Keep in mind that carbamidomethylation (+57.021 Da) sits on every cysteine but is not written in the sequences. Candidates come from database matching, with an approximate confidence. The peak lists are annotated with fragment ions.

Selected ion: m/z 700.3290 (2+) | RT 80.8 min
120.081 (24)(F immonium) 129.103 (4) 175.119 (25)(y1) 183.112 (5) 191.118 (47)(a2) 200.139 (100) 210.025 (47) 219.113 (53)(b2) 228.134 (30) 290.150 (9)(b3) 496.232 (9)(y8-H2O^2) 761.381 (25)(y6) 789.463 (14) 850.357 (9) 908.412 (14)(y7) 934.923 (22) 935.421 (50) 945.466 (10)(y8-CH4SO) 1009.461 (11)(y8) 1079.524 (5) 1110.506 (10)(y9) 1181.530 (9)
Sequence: AFATTM(ox)TEDLQR (0.99)
Modifications: oxidation on M6
Formula: C58H94N16O22S
Error: -1.1 ppm
Share of listed intensity explained: 45%
Backbone bonds with an ion: 6 of 11
Measured neutral mass: 1398.643 Da

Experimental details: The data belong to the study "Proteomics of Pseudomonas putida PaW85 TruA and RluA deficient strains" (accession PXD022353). The sample originates from Pseudomonas putida KT2440. Experimental condition: strain: PaW85 (KT2440 isogenic); material: whole cells; genotype: truA deletion; medium: M9 glucose + casamino acids; time: mid-log phase. Enzyme used for proteolysis: trypsin. Instrument = LTQ Orbitrap XL.